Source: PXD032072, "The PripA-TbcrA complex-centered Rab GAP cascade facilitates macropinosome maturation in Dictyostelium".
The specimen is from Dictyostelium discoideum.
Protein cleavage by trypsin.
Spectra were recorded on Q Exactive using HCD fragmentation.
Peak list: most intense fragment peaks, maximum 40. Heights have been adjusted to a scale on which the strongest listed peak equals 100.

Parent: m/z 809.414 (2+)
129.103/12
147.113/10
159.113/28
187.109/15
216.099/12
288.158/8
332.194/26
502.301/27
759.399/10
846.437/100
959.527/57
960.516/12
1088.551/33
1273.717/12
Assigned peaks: y(1) +K = 147.11; y(4) +GGA = 332.19; y(6) +GL = 502.30; y(8) +QE = 759.40; y(9) +S = 846.44; y(10) +I = 959.53; y(11) +E = 1088.55; b(2) +SV = 187.11; b(3) +T = 288.16; y(1)-H2O = 129.10; a(2) = 159.11; int. TN = 216.10
Proposed peptide: SVTNQEISQEGLGGAK (99%)
Explained intensity: 93%
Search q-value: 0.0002
Species: Dictyostelium discoideum
Stretches of unproven order: S1-V2, N4-Q5, Q9-E10, G11-L12, G13-A15